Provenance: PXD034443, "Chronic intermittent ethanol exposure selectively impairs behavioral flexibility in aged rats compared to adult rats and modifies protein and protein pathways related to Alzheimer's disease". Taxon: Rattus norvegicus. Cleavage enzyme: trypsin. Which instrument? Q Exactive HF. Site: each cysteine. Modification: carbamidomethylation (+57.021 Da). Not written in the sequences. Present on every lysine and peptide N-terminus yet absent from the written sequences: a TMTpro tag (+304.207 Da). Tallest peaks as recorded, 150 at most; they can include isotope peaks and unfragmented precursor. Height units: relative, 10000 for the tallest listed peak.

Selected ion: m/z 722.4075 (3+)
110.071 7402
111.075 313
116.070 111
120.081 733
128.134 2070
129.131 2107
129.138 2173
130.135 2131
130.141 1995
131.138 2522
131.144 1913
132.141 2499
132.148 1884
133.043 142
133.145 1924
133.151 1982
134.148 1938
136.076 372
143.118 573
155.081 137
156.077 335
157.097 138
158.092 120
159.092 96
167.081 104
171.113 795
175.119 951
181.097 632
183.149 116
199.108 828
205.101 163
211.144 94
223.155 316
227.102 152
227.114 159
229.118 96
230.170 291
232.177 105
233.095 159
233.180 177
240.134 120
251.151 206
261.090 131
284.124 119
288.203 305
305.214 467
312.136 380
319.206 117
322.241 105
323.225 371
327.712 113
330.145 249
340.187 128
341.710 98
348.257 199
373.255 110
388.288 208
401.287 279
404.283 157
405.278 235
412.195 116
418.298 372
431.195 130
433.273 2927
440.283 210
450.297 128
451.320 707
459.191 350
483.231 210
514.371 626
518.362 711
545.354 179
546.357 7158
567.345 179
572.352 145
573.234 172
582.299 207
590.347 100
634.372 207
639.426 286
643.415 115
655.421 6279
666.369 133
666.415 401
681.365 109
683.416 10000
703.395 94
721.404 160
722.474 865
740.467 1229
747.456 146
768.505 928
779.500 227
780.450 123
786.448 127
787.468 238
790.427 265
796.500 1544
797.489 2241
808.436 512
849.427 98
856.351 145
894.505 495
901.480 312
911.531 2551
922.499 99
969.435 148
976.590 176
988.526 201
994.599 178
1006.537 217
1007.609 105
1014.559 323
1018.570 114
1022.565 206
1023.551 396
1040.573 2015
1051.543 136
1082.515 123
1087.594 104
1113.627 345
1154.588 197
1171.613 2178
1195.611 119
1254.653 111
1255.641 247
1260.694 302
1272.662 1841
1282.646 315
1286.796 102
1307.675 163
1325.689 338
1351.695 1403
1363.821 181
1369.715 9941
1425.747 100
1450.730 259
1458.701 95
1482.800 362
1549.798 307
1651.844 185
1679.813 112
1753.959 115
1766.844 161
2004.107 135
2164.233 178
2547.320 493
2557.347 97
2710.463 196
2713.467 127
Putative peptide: QLHIPTMENGPELILR, 99%
Elemental formula: C90[13C]7H162N24[15N]2O27S | Precursor error: +0.4 ppm | Intensity explained: 84% | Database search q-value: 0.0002 | Observed mass: 2164.201 Da
Peak assignments: 683.42 -> b3, 1369.72 -> y12, 110.07 -> immonium H, 546.36 -> b2, 655.42 -> a3, 433.27 -> b1, 911.53 -> y8, 131.14 -> tag reporter, 132.14 -> tag reporter, 797.49 -> y7, 1171.61 -> y10, 129.14 -> tag reporter, 130.14 -> tag reporter, 129.13 -> tag reporter, 128.13 -> tag reporter, 1040.57 -> y9, 130.14 -> tag reporter, 133.15 -> tag reporter, 134.15 -> tag reporter, 133.15 -> tag reporter, 131.14 -> tag reporter, 132.15 -> tag reporter, 1272.66 -> y11, 796.50 -> b4, 1351.70 -> b9-NH3, 740.47 -> y6, 175.12 -> y1, 768.51 -> a4, 199.11 -> internal PT, 171.11 -> internal PT-CO, 518.36 -> a2, 181.10 -> internal PT-H2O, 514.37 -> y4, 894.51 -> y8-NH3, 305.21 -> tag ion, 1023.55 -> y9-NH3, 1482.80 -> y13, 459.19 -> internal PTME, 223.16 -> internal LH-CO, 111.08 -> immonium H isotope, 288.20 -> y2, 401.29 -> y3, 1255.64 -> y11-NH3, 405.28 -> a1, 1022.57 -> y9-H2O, 251.15 -> internal LH, 1154.59 -> y10-NH3, 1651.84 -> b12, 994.60 -> b6, 976.59 -> b6-H2O, 573.23 -> internal PTMEN, 205.10 -> internal TM-CO, 233.10 -> internal TM, 227.10 -> internal PE, 155.08 -> internal GP, 261.09 -> internal ME, 340.19 -> internal PEL, 158.09 -> y1-NH3, 284.12 -> internal GPE, 183.15 -> internal IP-CO, 643.42 -> y5, 1254.65 -> y11-H2O, 1425.75 -> b10, 211.14 -> internal IP